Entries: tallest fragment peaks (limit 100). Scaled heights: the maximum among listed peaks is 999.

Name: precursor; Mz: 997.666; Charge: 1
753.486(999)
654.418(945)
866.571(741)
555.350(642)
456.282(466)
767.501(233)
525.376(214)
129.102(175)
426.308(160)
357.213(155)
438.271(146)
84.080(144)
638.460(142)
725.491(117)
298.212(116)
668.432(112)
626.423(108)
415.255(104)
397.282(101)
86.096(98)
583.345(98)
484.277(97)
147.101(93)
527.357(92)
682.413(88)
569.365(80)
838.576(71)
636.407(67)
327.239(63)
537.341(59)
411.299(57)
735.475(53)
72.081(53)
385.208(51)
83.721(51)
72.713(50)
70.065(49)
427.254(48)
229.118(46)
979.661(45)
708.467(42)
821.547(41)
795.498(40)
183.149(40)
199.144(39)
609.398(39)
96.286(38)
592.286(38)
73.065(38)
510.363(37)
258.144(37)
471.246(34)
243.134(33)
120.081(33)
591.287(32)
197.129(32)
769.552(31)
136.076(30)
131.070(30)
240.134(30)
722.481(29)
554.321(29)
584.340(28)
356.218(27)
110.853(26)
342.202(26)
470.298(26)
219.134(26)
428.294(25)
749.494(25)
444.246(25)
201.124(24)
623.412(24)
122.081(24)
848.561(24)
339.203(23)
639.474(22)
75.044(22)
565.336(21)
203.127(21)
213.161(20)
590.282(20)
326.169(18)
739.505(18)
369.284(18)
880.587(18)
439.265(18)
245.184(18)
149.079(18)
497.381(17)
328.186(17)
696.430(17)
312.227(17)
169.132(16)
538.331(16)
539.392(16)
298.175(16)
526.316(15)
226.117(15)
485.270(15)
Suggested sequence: VEKVVVVIL (99%)
Modifications: none
Formula: C48H88N10O12
Share of listed intensity explained: 66%
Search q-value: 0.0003
Order taken from the database: V1-E2
Fragment ions: 245.184 [y2]; 769.552 [y7]; 229.118 [b2]; 357.213 [b3]; 456.282 [b4]; 555.350 [b5]; 654.418 [b6]; 753.486 [b7]; 866.571 [b8]; 880.587 [y8-H2O]; 438.271 [b4-H2O]; 537.341 [b5-H2O]; 636.407 [b6-H2O]; 735.475 [b7-H2O]; 848.561 [b8-H2O]; 201.124 [a2]; 527.357 [a5]; 626.423 [a6]; 725.491 [a7]; 838.576 [a8]; 979.661 [precursor-H2O]; 199.144 [int VV]; 213.161 [int VI]; 240.134 [int EK-H2O]; 258.144 [int EK]; 298.212 [int VVV]; 312.227 [int VVI]; 327.239 [int KVV]; 397.282 [int VVVV]; 411.299 [int VVVI]; 426.308 [int KVVV]; 72.081 [immonium V]; 84.080 [immonium K-NH3]; 86.096 [immonium L/I]

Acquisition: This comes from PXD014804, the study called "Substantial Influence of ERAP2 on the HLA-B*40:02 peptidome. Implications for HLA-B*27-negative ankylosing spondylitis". The sample derives from Homo sapiens. Experimental condition: strain: HMy2.C1R transfected with HLA-B*40:02; material: B lymphoblastoid cells; extract: HLA class I-bound peptides (W6/32 immunoaffinity, acid elution). A protease was not used on the sample before the peptides were measured. Spectra were recorded on Q Exactive using HCD fragmentation.